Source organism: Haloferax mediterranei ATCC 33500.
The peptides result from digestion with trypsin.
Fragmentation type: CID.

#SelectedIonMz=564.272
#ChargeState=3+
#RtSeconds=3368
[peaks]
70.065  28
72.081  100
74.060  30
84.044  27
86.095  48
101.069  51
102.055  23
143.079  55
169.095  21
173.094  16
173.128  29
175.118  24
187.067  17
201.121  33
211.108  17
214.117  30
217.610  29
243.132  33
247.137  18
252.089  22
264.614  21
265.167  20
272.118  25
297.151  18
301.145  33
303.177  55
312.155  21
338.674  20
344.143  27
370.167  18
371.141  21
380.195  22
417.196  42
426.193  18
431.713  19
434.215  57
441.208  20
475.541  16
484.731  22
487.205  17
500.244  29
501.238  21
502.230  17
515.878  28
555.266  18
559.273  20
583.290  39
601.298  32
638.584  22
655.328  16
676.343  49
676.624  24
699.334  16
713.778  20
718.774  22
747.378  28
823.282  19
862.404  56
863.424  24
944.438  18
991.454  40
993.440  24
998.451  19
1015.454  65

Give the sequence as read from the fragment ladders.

The precursor has m/z 564.272 and charge 3+, which gives a neutral mass of 1689.794 Da.

Take water plus a proton (19.018) as the start and read the y series from the C-terminus:
y1 175.118: +156.100 = R
y2 303.177: +128.059 = Q
y3 434.215: +131.038 = M
y5 676.343: +242.128 = a gap, perhaps E + L/I, or K + N
y6 747.378: +71.035 = A
y7 862.404: +115.026 = D
y8 991.454: +129.050 = E
Interval from the last y ion to the full peptide (MH+): 699.35 = a gap that this step does not resolve

b series, N-terminal residue first, counted from a proton (1.007):
b ion 214.117: +213.110 = a gap, perhaps G + R, or N + V
b ion 500.244: +286.127 = a gap that this step does not resolve
b ion 601.298: +101.054 = T
b ion 944.438: +343.140 = a gap that this step does not resolve

From b 601.298, y 991.454 and the neutral mass: 99.06 = V

From these steps alone: (213.110 Da)(286.127 Da)TVEDA(242.128 Da)MQR.

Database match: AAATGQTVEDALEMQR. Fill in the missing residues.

AAA accounts for the 213.110 gap (calc. 213.111).
TGQ accounts for the 286.127 gap (calc. 286.128).
LE accounts for the 242.128 gap (calc. 242.127).
Its calculated mass is 1689.799 Da, and the precursor gives 1689.794.

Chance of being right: 99%
Explained peaks: 72.081 (immonium V); 1015.454 (b11); 434.215 (y3); 862.404 (y7); 303.177 (y2); 101.069 (immonium Q); 676.343 (y5); 86.095 (immonium L/I); 417.196 (y3-NH3); 991.454 (y8); 583.290 (b7-H2O); 243.132 (int. LE); 201.121 (int. TV); 601.298 (b7); 214.117 (b3); 74.060 (immonium T); 217.610 (y3 2+); 500.244 (b6); 173.128 (int. TV-CO); 747.378 (y6); 344.143 (int. VED); 84.044 (immonium E-H2O); 175.118 (y1); 102.055 (immonium E); 338.674 (y5 2+); 998.451 (b11-NH3); 431.713 (y7 2+); 944.438 (b10); 297.151 (b4-H2O); 502.230 (int. LEMQ)